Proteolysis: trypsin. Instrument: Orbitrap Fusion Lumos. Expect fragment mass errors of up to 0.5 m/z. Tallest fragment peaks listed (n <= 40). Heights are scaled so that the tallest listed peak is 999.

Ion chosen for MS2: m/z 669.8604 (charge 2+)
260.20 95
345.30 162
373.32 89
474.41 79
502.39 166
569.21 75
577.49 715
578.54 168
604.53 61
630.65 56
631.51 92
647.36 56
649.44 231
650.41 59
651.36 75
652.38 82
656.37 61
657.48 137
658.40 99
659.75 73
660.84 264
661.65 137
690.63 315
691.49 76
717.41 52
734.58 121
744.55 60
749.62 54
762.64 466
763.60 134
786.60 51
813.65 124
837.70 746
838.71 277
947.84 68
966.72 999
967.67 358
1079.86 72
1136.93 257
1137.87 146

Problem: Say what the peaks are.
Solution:
577.49,y5
690.63,y6
837.70,y7
966.72,y8
1079.86,y9
1136.93,y10
569.21,y10 2+
604.53,y11 2+
260.20,b3
373.32,b4
502.39,b5
649.44,b6
762.64,b7
631.51,b6-H2O
744.55,b7-H2O
345.30,a4
474.41,a5
734.58,a7
660.84,p-H2O 2+
578.54,y5 isotope
650.41,b6 isotope
691.49,y6 isotope
763.60,b7 isotope
838.71,y7 isotope
967.67,y8 isotope
1137.87,y10 isotope

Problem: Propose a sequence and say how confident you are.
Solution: MAGLEFIPFSVK
Match confidence: near certain, 99%

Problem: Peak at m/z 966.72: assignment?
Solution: mz=966.72; ion=y8; description=the last 8 residues (EFIPFSVK), charge 1+

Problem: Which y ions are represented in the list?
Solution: y5, y6, y7, y8, y9, y10 and y11.